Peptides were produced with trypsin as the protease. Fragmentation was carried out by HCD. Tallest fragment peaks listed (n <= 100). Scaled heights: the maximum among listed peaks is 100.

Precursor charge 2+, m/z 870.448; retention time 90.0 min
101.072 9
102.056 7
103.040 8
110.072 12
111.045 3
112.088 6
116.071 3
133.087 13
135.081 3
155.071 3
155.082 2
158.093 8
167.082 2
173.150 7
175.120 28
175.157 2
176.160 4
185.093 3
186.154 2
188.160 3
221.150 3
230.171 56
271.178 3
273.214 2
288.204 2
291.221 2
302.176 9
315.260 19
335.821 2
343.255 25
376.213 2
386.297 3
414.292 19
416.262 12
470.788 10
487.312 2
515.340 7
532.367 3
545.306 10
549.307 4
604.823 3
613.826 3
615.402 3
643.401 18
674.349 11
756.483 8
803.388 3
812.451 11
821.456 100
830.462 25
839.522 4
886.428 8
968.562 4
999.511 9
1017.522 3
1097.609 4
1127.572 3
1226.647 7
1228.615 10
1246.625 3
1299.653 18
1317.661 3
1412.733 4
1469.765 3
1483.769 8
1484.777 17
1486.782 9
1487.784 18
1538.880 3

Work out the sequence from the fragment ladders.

A precursor at m/z 870.448 with charge 2+ means a neutral mass of 1738.881 Da.

y-ion ladder, read starting at the C-terminus, from H2O plus a proton (19.018):
y1 175.120: +156.102 = R
y2 288.204: +113.084 = L/I
y3 416.262: +128.058 = Q
y4 545.306: +129.044 = E
y5 674.349: +129.043 = E
y6 803.388: +129.039 = E
Final y -> MH+: 936.50 = an unassigned stretch

The b series goes from the N-terminus, and its starting value is a proton (1.007):
b1 343.255: +342.248 = L/I with the terminal +229.16
b2 414.292: +71.037 = A
b3 515.340: +101.048 = T
b4 643.401: +128.061 = Q
b5 756.483: +113.082 = L/I

Between the cleavages of b 756.483 and y 803.388, by the precursor mass: 181.02 = T(+79.97)

The peptide [TMT6plex]-LATQLT[Phospho]EEEQIR is the match, with a theoretical mass of 1738.871 Da. The ladders do not distinguish L from I.

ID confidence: 99%
Fragment annotation:
p-H3PO4 2+	821.46
tag ion	230.17
y1	175.12
b1	343.26
b2	414.29
a1	315.26
b4	643.40
y11-H3PO4	1299.65
y3	416.26
y5	674.35
y4	545.31
y10-H3PO4	1228.62
imm. Q	101.07
y8-H3PO4	999.51
y1-NH3	158.09
b5	756.48
y7-H3PO4	886.43
b3	515.34
imm. E	102.06
b9-H3PO4	1226.65
imm. R-NH3	112.09
b7-H3PO4	968.56
b8-H3PO4	1097.61
b6-H3PO4	839.52
y6	803.39
a2	386.30
y9-H3PO4	1127.57
y2-NH3	271.18
a4	615.40
y2	288.20